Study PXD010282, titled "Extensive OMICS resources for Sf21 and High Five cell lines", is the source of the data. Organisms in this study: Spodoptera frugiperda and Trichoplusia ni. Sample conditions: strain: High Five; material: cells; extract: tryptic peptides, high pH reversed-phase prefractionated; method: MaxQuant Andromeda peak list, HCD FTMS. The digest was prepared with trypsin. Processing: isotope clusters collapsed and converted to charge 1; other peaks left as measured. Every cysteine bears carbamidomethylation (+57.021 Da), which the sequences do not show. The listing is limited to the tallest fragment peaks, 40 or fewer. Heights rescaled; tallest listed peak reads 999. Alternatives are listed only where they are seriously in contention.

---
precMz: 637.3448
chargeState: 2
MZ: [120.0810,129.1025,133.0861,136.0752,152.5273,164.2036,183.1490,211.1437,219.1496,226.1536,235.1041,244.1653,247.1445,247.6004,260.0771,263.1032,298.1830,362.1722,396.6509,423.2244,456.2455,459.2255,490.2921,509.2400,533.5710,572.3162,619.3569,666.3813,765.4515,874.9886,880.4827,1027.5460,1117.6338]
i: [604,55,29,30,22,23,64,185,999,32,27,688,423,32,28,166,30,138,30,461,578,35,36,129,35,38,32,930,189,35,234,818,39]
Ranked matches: {"FVFDVPIPDPK": "weak, 50%", "FVFDVPLPDPK": "weak, 50%"}
The sequence fits with Ile and with Leu.
Annotation (best match): 219.1496 a(2) | 666.3813 y(6) | 1027.5460 y(9) | 244.1653 y(2) | 120.0810 Imm-F | 456.2455 y(4) | 423.2244 internal PIPD | 247.1445 b(2) | 880.4827 y(8) | 765.4515 y(7) | 211.1437 internal PI | 263.1032 internal FD | 362.1722 internal VFD | 509.2400 b(4) | 183.1490 internal PI-CO | 129.1025 y(1)-H2O | 459.2255 internal FDVP | 226.1536 y(2)-H2O